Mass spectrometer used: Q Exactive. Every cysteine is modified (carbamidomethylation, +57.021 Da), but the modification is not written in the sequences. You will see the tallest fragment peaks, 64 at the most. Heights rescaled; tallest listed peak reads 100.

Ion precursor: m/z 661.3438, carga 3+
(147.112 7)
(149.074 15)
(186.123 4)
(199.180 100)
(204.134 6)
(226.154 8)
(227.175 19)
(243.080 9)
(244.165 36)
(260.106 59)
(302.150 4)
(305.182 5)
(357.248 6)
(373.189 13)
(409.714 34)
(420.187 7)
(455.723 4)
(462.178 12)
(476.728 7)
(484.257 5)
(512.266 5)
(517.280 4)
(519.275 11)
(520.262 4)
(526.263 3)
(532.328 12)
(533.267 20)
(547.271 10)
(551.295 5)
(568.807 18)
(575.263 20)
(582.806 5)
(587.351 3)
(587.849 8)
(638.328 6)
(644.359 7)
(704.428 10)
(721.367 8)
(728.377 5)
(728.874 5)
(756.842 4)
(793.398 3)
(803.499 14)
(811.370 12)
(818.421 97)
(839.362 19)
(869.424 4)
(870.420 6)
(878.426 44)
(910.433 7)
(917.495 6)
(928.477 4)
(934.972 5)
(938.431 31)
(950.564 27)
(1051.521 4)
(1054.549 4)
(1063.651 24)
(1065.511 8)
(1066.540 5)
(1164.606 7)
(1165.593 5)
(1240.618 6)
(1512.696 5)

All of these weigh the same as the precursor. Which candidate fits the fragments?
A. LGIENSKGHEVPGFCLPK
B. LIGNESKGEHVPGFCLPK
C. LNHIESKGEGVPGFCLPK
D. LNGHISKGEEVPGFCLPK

Option B. Per candidate, the matched b and y ions number 15 for A, 19 for B, 13 for C and 13 for D.

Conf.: 0.99
Peak labels: 147.112 -> y1, 186.123 -> internal KG, 199.180 -> a2, 226.154 -> y2-H2O, 227.175 -> b2, 244.165 -> y2, 302.150 -> internal PGF, 357.248 -> y3, 409.714 -> y7^2, 462.178 -> internal PGFC, 517.280 -> y4, 519.275 -> y9-NH3^2, 533.267 -> b10^2, 575.263 -> internal PGFCL, 582.806 -> b11^2, 721.367 -> y6, 728.377 -> y13^2, 728.874 -> y13^2 iso1, 818.421 -> y7, 869.424 -> y16-H2O^2, 878.426 -> y16^2, 917.495 -> y8, 928.477 -> b9, 934.972 -> y17^2, 1054.549 -> y9, 1065.511 -> b10, 1164.606 -> b11, 1165.593 -> y10-H2O, 1240.618 -> y11